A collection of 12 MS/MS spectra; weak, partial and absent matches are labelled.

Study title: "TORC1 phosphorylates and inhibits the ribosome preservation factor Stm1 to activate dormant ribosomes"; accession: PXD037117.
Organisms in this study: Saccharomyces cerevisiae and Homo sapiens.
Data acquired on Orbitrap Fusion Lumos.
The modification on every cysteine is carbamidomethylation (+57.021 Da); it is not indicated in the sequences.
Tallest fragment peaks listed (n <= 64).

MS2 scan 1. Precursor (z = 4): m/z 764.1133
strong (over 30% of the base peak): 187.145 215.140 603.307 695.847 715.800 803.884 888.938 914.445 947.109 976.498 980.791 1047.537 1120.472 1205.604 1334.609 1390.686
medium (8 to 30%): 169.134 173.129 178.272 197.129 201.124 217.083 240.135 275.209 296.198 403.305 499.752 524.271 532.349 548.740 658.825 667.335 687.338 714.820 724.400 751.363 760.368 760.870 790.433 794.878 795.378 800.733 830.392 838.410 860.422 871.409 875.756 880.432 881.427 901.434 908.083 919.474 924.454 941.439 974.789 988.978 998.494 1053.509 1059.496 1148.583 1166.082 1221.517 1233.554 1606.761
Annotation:
275.209 → y2 +KK
403.305 → y3 +K
532.349 → y4 +E
790.433 → y6 +EE
919.474 → y7 +E
976.498 → y8 +G
1047.537 → y9 +A
524.271 → y9++
1148.583 → y10 +T
1205.604 → y11 +G
603.307 → y11++
667.335 → y12++ +Q
1390.686 → y13 +G
695.847 → y13++
760.368 → y14++ +E
1606.761 → y15 +S
803.884 → y15++
860.422 → y16++ +I
888.938 → y17++ +G
924.454 → y18++ +A
988.978 → y19++ +E
947.109 → y26+++
980.791 → y27+++ +T
215.140 → b2 +LT
1334.609 → b12
658.825 → y12-NH3++
687.338 → y13-NH3++
751.363 → y14-H2O++
794.878 → y15-H2O++
795.378 → y15-NH3++
880.432 → y17-NH3++
197.129 → b2-H2O
296.198 → b3-H2O
1059.496 → b9-H2O
187.145 → a2
173.129 → int TV-CO
201.124 → int TV
217.083 → int SE
760.870 → y14++ M+1
Putative IDs:
1. LTVENS[Phospho]PKQEAGISEGQGTAGEEEEKKK	0.98
Chemical formula: C123H206N35O53P
Backbone bonds with an ion: 19 of 27

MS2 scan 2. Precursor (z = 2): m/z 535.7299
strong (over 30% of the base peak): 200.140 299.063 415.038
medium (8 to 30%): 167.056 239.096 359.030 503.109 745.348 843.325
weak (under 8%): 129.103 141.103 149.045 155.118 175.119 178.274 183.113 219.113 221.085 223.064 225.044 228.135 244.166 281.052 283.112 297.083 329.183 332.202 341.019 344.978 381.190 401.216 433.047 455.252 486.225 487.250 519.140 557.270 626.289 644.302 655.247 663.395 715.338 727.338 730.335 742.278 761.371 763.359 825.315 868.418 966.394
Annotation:
175.119 → y1 +R
401.216 → y3 +PE
655.247 → y5 +SS[Phospho]
742.278 → y6 +S
843.325 → y7 +T
228.135 → b2 +NI
329.183 → b3 +T
557.270 → y5-H3PO4
644.302 → y6-H3PO4
745.348 → y7-H3PO4
825.315 → y7-H2O
486.225 → b5-NH3
200.140 → a2
Putative IDs:
1. NITSSS[Phospho]PER	0.65
2. NITSS[Phospho]SPER	0.30

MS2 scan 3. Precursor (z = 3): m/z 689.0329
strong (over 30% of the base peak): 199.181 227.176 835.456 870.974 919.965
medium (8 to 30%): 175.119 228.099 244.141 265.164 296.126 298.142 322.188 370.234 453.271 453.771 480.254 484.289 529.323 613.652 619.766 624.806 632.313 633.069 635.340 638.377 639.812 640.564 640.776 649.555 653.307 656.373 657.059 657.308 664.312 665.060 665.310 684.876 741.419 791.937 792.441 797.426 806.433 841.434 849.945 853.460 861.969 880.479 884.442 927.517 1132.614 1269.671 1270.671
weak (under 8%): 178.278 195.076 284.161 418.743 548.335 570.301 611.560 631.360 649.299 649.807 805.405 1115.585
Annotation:
175.119 → y1 +R
322.188 → y2 +F
884.442 → y14++
919.965 → y15++ +A
613.652 → y15+++
227.176 → b2 +LL
1132.614 → y9-H3PO4
1269.671 → y10-H3PO4
635.340 → y10-H3PO4++
684.876 → y11-H3PO4++
741.419 → y12-H3PO4++
791.937 → y13-H3PO4++
835.456 → y14-H3PO4++
870.974 → y15-H3PO4++
927.517 → y16-H3PO4++
199.181 → a2
656.373 → precursor-H3PO4+++
792.441 → y13-H3PO4++ M+1
1270.671 → y10-H3PO4 M+1
Putative IDs:
1. LLASTLVHS[Phospho]VKKEQEFR	0.99
Chemical formula: C89H150N25O29P
Backbone bonds with an ion: 4 of 16

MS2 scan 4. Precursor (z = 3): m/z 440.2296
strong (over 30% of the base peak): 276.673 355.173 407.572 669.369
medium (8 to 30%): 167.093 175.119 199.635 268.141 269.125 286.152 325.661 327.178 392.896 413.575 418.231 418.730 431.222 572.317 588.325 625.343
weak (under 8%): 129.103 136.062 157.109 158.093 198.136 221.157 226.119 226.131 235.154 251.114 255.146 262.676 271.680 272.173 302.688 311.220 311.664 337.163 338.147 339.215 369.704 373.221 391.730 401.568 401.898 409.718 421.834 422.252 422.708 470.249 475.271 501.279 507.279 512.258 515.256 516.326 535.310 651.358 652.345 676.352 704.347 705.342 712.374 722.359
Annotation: none
Putative IDs: not identified

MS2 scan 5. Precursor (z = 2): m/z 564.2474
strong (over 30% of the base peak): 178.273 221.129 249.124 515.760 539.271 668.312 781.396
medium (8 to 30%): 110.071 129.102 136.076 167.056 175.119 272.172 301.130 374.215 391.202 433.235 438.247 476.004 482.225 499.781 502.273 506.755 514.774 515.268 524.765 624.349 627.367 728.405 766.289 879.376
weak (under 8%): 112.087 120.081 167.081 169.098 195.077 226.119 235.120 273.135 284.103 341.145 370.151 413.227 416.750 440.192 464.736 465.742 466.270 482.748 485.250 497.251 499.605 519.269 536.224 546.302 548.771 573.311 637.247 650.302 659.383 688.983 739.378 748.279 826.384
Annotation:
175.119 → y1 +R
413.227 → y3 +HT
637.247 → y5 +GS[Phospho]
766.289 → y6 +E
879.376 → y7 +L
440.192 → y7++
249.124 → b2 +TF
539.271 → y5-H3PO4
668.312 → y6-H3PO4
748.279 → y6-H2O
781.396 → y7-H3PO4
391.202 → y7-H3PO4++
464.736 → y8-H3PO4++
221.129 → a2
110.071 → immonium H
112.087 → immonium R-NH3
120.081 → immonium F
Putative IDs:
1. TFLEGS[Phospho]HTR	0.95
Chemical formula: C45H71N14O18P
Backbone bonds with an ion: 5 of 8

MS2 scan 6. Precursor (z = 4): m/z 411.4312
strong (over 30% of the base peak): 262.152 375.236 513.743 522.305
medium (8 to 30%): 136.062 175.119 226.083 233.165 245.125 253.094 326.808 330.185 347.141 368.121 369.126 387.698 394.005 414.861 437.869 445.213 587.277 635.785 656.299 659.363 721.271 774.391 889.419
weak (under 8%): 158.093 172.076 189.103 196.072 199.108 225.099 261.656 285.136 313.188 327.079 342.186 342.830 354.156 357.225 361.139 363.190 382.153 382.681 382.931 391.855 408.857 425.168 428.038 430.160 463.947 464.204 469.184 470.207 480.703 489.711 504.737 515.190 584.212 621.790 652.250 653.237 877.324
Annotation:
175.119 → y1 +R
262.152 → y2 +S
375.236 → y3 +L
522.305 → y4 +F
261.656 → y4++
659.363 → y5 +H
330.185 → y5++
774.391 → y6 +D
387.698 → y6++
889.419 → y7 +D
445.213 → y7++
513.743 → y8++ +H
342.830 → y8+++
587.277 → y9++ +F
391.855 → y9+++
158.093 → y1-NH3
245.125 → y2-NH3
357.225 → y3-H2O
504.737 → y8-H2O++
621.790 → y10-H3PO4++
199.108 → b2-NH3
225.099 → int HD-CO
253.094 → int HD
285.136 → int FH
368.121 → int HDD
515.190 → int FHDD
Putative IDs:
1. KSSS[Phospho]FHDDHFLSR	0.40
2. KS[Phospho]SSFHDDHFLSR	0.35
3. KSS[Phospho]SFHDDHFLSR	0.20

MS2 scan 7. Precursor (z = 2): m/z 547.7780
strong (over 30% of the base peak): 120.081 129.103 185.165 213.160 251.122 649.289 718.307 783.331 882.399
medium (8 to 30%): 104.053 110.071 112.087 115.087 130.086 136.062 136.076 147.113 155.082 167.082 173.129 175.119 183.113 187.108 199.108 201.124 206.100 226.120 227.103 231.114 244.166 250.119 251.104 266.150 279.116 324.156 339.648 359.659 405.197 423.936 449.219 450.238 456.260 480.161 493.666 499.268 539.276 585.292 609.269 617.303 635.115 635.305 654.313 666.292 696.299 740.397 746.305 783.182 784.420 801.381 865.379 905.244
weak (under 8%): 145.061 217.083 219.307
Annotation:
147.113 → y1 +K
244.166 → y2 +P
609.269 → y5 +PTS[Phospho]
696.299 → y6 +S
783.331 → y7 +S
882.399 → y8 +V
213.160 → b2 +LV
129.103 → y1-H2O
130.086 → y1-NH3
339.648 → y6-H2O++
784.420 → y8-H3PO4
865.379 → y8-NH3
185.165 → a2
Putative IDs:
1. LVVSSPTS[Phospho]PK	0.70
2. LVVSSPT[Phospho]SPK	0.15
3. LVVSS[Phospho]PTSPK	0.10

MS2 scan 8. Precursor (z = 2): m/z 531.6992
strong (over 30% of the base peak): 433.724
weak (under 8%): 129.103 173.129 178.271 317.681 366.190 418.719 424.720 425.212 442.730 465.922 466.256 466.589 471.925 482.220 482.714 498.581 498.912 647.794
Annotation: none
Putative IDs: no reliable match

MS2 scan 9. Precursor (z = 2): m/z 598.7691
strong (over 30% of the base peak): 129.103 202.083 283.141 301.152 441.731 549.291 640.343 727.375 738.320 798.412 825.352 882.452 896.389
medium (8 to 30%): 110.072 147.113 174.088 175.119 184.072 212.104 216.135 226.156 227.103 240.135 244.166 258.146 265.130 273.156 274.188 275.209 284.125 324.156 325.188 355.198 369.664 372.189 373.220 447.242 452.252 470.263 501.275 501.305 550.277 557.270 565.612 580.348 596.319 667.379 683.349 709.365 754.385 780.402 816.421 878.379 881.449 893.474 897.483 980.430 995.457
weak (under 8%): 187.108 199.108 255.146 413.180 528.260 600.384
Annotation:
175.119 → y1 +R
373.220 → y3 +PT
738.320 → y6 +PTS[Phospho]
369.664 → y6++
825.352 → y7 +S
413.180 → y7++
896.389 → y8 +A
995.457 → y9 +V
202.083 → b2 +NS
301.152 → b3 +V
372.189 → b4 +A
640.343 → y6-H3PO4
727.375 → y7-H3PO4
798.412 → y8-H3PO4
878.379 → y8-H2O
897.483 → y9-H3PO4
184.072 → b2-H2O
283.141 → b3-H2O
284.125 → b3-NH3
174.088 → a2
273.156 → a3
187.108 → int SV
199.108 → int PT
240.135 → int SVA-H2O
258.146 → int SVA
355.198 → int VASP
Putative IDs:
1. NSVASPTS[Phospho]PTR	0.90
2. NSVASPT[Phospho]SPTR	0.10
Chemical formula: C45H78N15O21P
Backbone bonds with an ion: 6 of 10

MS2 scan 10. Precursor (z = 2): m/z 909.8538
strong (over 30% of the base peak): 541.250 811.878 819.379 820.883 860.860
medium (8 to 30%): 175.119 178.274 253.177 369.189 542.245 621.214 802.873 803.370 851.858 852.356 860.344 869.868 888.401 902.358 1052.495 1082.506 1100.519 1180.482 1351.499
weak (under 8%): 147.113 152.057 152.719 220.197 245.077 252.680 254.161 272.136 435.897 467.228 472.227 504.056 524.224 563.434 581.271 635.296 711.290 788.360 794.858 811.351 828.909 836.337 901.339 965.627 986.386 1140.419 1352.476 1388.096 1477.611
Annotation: none
Putative IDs: no peptide assigned

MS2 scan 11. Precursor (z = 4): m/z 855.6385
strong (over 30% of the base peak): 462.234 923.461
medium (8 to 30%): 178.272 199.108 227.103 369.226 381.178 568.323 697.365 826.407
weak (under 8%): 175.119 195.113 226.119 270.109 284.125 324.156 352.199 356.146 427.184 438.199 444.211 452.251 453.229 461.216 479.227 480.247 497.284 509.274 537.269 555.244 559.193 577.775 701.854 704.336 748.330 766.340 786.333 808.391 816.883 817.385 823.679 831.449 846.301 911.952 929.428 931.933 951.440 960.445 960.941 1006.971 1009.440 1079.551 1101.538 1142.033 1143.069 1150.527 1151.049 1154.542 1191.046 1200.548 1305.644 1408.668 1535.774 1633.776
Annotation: none
Putative IDs: no reliable match

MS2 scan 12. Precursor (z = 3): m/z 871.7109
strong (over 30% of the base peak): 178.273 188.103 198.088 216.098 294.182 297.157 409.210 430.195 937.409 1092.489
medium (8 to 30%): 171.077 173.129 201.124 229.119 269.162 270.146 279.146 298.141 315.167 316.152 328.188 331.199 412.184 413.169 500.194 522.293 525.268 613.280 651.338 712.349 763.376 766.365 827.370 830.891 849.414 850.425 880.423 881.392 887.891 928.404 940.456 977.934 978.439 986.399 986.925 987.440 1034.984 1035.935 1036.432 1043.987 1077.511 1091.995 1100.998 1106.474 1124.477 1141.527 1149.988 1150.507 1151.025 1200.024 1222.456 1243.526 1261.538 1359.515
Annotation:
294.182 → y2 +FK
409.210 → y3 +D
522.293 → y4 +I
651.338 → y5 +E
766.365 → y6 +D
881.392 → y7 +D
1222.456 → y10 +SSS[Phospho]
1359.515 → y11 +H
986.399 → y16++
1035.935 → y17++ +V
1149.988 → y19++ +DL
216.098 → b2 +NT
315.167 → b3 +V
430.195 → b4 +D
1141.527 → b10
1261.538 → y11-H3PO4
937.409 → y16-H3PO4++
1100.998 → y19-H3PO4++
198.088 → b2-H2O
297.157 → b3-H2O
298.141 → b3-NH3
412.184 → b4-H2O
413.169 → b4-NH3
525.268 → b5-H2O
987.440 → b9-NH3
188.103 → a2
173.129 → int TV-CO
201.124 → int TV
229.119 → int DL
316.152 → int TVD
328.188 → int VDL
500.194 → int TTCH
1036.432 → y17++ M+1
1150.507 → y19++ M+1
1151.025 → y19++ M+2
Putative IDs:
1. NTVDLVTTCHIHSSS[Phospho]DDEIDFK	0.35
2. NTVDLVTTCHIHSS[Phospho]SDDEIDFK	0.35
3. NTVDLVTTCHIHS[Phospho]SSDDEIDFK	0.30